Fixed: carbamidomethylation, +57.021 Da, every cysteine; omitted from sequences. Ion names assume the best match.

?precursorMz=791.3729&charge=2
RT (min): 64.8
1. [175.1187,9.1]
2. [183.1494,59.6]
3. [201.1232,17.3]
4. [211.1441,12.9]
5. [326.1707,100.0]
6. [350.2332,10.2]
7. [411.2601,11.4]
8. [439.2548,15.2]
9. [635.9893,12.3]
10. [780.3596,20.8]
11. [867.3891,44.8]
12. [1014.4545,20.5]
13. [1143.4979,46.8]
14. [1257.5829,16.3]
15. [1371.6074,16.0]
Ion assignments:
780.36: y7
867.39: y8
1014.45: y9
1143.50: y10
1371.61: y12
211.14: b2
326.17: b3
439.25: b4
183.15: a2
411.26: a4
201.12: int SL
Match: PLDIEFSGSCSLEK, very likely
Chemical formula: C68H108N16O25S; Precursor mass error: -5.0 ppm; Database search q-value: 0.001; Protein: NADH dehydrogenase [ubiquinone] 1 alpha subcomplex subunit 10, mitochondrial (Ndufa10, Q99LC3); Position in protein: 103-116; Species: Mus musculus; Neutral mass: 1580.731 Da; Order taken from the database: P1-L2, G8-K14

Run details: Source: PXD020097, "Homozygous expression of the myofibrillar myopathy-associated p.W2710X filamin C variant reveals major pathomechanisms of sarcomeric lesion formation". The sample was obtained from Mus musculus. Recorded for this sample: material: soleus muscle fiber sarcoplasm, laser-microdissected; extract: tryptic digest. The proteins had been digested by trypsin. Tandem mass spectra were obtained on Q Exactive.